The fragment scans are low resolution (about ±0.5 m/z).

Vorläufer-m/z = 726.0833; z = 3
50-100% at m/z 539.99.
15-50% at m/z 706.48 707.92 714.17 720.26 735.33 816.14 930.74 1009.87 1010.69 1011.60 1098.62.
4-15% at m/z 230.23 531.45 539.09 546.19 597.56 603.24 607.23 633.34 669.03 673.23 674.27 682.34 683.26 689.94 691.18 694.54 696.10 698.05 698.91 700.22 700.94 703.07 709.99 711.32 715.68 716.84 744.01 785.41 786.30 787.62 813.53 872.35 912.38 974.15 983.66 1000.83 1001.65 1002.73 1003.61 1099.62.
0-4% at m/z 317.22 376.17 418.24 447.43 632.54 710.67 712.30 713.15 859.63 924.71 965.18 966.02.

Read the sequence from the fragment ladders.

Precursor neutral mass is 2175.228 Da (m/z 726.0833, charge state 3+).

b ladder from the N-terminus, baseline proton = 1.007:
b1 317.22: +316.21 = S with the terminal +229.16
b2 418.24: +101.02 = T
b3 546.19: +127.95 = Q
b4 603.24: +57.05 = G
b5 700.22: +96.98 = P
b6 813.53: +113.31 = L/I
b7 912.38: +98.85 = V
b8 983.66: +71.28 = A
b9 1098.62: +114.96 = D
From the last b ion to the whole peptide (MH+ - H2O): 1059.60 = an unresolved gap

Putting the steps together: [+229.1629]-STQGPLVAD[1059.60 Da]. This is not a full sequence. Mass does not tell L from I, so L stands for either.

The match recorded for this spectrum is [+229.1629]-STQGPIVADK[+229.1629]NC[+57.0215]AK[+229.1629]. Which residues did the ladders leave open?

- K[+229.1629]NC[+57.0215]AK[+229.1629]: calculated 1059.626, observed 1059.60
Peptide mass: 2175.229 Da (calculated).

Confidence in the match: almost certain
Marked peaks: 376.17 y1 | 607.23 y3 | 539.99 y5++ | 787.62 y10++ | 816.14 y11++ | 930.74 y13++ | 317.22 b1 | 418.24 b2 | 546.19 b3 | 603.24 b4 | 700.22 b5 | 813.53 b6 | 912.38 b7 | 983.66 b8 | 1098.62 b9 | 673.23 y8-H2O++ | 682.34 y8++ or b5-H2O | 720.26 parent-H2O+++ | 1099.62 b9 isotope